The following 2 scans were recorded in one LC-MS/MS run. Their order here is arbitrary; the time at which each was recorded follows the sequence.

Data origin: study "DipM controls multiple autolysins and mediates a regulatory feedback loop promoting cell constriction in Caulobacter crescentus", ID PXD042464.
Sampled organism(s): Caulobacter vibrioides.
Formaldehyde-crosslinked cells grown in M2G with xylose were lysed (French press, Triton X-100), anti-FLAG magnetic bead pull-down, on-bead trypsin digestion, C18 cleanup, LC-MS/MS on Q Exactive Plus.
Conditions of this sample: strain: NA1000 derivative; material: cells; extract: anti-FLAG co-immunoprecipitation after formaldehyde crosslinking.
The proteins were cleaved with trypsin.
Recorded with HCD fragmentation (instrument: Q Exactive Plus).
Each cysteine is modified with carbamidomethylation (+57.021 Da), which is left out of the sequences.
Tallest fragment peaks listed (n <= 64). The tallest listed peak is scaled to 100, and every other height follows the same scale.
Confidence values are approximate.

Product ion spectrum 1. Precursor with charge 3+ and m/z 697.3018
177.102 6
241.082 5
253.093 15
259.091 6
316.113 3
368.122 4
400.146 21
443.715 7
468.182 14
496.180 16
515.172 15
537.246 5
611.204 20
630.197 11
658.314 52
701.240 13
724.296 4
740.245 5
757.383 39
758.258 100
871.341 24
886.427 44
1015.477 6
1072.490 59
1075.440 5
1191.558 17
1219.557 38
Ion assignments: y3 +HDE (400.146), y4 +D (515.172), y5 +D (630.197), y6 +A (701.240), y7 +G (758.258), y8 +I (871.341), y10 +GF (1075.440), b6 (658.314), b7 +V (757.383), b8 +E (886.427), b8²⁺ (443.715), b9 +E (1015.477), b10 +G (1072.490), b11 +F (1219.557), y7-H2O (740.245), a11 (1191.558), internal EE-H2O (241.082), internal DH (253.093), internal EE (259.091), internal EAD (316.113), internal DDH (368.122)
Ranked matches:
  RVSEADVEEGFIGADDHDE | 99%
RT (min): 32.6

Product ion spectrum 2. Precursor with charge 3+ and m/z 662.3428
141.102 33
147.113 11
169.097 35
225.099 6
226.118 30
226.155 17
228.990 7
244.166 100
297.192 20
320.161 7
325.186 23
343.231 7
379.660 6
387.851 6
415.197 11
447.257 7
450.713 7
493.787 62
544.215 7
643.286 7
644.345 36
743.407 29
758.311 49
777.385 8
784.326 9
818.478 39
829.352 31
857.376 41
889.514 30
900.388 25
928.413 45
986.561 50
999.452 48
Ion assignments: y1 +K (147.113), y2 +P (244.166), y3 +V (343.231), y8 (818.478), y9 +A (889.514), y10 +P (986.561), y10²⁺ (493.787), b5 (544.215), b6 +V (643.286), b7 +D (758.311), b7²⁺ (379.660), b8 +V (857.376), b9 +A (928.413), b10 +A (999.452), y2-H2O (226.155), internal AP-CO (141.102), internal AP (169.097), internal SH (225.099), internal PAG (226.118), internal TFA (320.161), internal PAGV (325.186)
Ranked matches:
  GFSHDVDVAAPAGVTFAVPK | 99%
RT (min): 47.2